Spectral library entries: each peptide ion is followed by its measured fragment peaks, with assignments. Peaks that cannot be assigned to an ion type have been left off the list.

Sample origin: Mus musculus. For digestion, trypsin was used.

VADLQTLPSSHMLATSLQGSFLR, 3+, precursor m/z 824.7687
101.071 <0.113>(Q immonium) 110.072 <0.098>(H immonium) 120.081 <0.127>(F immonium) 143.118 <0.292>(a2) 171.113 <0.336>(b2) 173.129 <0.113>(int. SL-CO)
175.119 <0.204>(y1) 201.123 <0.225>(int. SL) 229.118 <0.109>(int. DL) 242.149 <0.151>(int. LQ) 286.139 <1.000>(b3) 357.175 <0.089>(int. DLQ)
371.230 <0.244>(a4) 399.224 <0.151>(b4) 409.182 <0.120>(int. PSSH) 540.221 <0.156>(int. PSSHM) 579.324 <0.299>(y5) 653.307 <0.186>(int. PSSHML)
707.384 <0.264>(y6) 730.888 <0.115>(y13^2) 820.467 <0.138>(y7) 857.440 <0.107>(y16-H2O^2) 866.444 <0.998>(y16^2) 907.496 <0.287>(y8)
922.989 <0.269>(y17^2) 973.511 <0.285>(y18^2) 1008.548 <0.444>(y9) 1028.543 <0.144>(y19-H2O^2) 1029.030 <0.436>(y19-NH3^2) 1037.546 <0.103>(y19^2)
1079.584 <0.517>(y10) 1151.602 <0.099>(y21^2) 1192.665 <0.461>(y11) 1323.705 <0.317>(y12) 1460.770 <0.094>(y13) 1731.883 <0.210>(y16)
Estimated confidence: almost certain, 99%

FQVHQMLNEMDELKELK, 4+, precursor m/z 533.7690
101.071 <0.046>(Q immonium) 102.055 <0.110>(E immonium) 104.053 <0.130>(M immonium) 110.071 <0.115>(H immonium) 120.081 <1.000>(F immonium) 129.102 <0.259>(y1-H2O)
130.086 <0.120>(y1-NH3) 147.113 <0.139>(y1) 237.135 <0.084>(int. VH) 242.186 <0.042>(y2-H2O) 244.093 <0.095>(int. NE) 245.076 <0.059>(int. DE)
259.107 <0.041>(b2-NH3) 260.196 <0.136>(y2) 276.134 <0.087>(b2) 320.663 <0.053>(b5^2) 365.193 <0.072>(int. QVH) 371.229 <0.127>(y3-H2O)
389.240 <0.057>(y3) 512.260 <0.044>(b4) 517.335 <0.076>(y4) 630.415 <0.051>(y5) 640.317 <0.075>(b5) 759.461 <0.045>(y6)
771.357 <0.070>(b6) 874.489 <0.148>(y7) 1005.531 <0.081>(y8)
Estimated confidence: almost certain, 99%

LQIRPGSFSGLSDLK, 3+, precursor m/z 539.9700
120.081 <1.000>(F immonium) 129.102 <0.340>(y1-H2O) 130.086 <0.171>(y1-NH3) 147.113 <0.312>(y1) 225.122 <0.095>(b2-NH3) 242.149 <0.194>(b2)
242.186 <0.053>(y2-H2O) 260.197 <0.353>(y2) 270.190 <0.052>(int. IR) 375.224 <0.048>(y3) 462.254 <0.091>(y4) 632.352 <0.143>(y6)
688.880 <0.362>(y13^2) 719.391 <0.121>(y7) 743.900 <0.071>(y14-H2O^2) 744.395 <0.230>(y14-NH3^2) 752.434 <0.095>(b7) 752.908 <0.163>(y14^2)
753.408 <0.229>(y14^2 13C) 1043.556 <0.048>(b10) 1107.564 <0.070>(y11)
Estimated confidence: almost certain, 99%